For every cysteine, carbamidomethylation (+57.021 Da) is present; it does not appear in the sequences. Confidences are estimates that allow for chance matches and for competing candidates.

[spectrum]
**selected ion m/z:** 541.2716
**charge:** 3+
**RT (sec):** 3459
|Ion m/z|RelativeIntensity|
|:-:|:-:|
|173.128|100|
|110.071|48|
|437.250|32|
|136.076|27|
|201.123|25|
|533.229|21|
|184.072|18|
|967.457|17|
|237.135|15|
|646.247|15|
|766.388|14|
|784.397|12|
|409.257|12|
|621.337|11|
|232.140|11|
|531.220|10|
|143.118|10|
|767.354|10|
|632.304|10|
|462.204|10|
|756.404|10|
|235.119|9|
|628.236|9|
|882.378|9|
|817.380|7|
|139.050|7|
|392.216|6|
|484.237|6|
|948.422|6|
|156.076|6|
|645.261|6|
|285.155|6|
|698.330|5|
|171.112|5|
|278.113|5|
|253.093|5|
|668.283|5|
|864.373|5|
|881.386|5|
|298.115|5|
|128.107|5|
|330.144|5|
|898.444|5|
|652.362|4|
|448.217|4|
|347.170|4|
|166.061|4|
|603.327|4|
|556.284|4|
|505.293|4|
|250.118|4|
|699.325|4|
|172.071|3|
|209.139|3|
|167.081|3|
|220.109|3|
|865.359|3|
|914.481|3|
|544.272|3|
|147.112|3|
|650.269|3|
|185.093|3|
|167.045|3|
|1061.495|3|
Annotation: 232.140 y_2 +GR | 347.170 y_3 +D | 533.229 y_5 +GE | 632.304 y_6 +V | 817.380 y_8 +GQ | 948.422 y_9 +M | 1061.495 y_10 +I | 171.112 b_2 +GL | 285.155 b_3 +N | 448.217 b_4 +Y | 330.144 y_3-NH3 | 544.272 b_5-NH3 | 143.118 a_2 | 136.076 immonium Y
Possible identities: {"GLNYIIMGQVGEDGR": "very high"}
Modified residues: none; Error: -0.0 ppm; Matched intensity: 19%; Bonds covered: 10 of 14; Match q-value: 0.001; Protein match: Procollagen C-endopeptidase enhancer 2 (PCOLCE2, Q9UKZ9); Position in protein: 373-387; Species: Homo sapiens; Measured neutral mass: 1620.793 Da; Residues whose order the peaks leave open: G1-L2, G8-Q9, G11-E12, G14-R15

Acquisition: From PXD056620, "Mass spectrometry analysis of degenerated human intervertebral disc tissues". Organism(s): Homo sapiens. Degenerated human intervertebral disc tissues from patients undergoing surgery for low back pain were graded histologically as mild or severe degeneration. Label-free proteomics compared protein abundance between the two groups, with matched plasma also analysed. Sample details: material: intervertebral disc; clinical group: degenerative disc disease. Protease used: trypsin. Fragmentation: HCD; instrument: Q Exactive HF.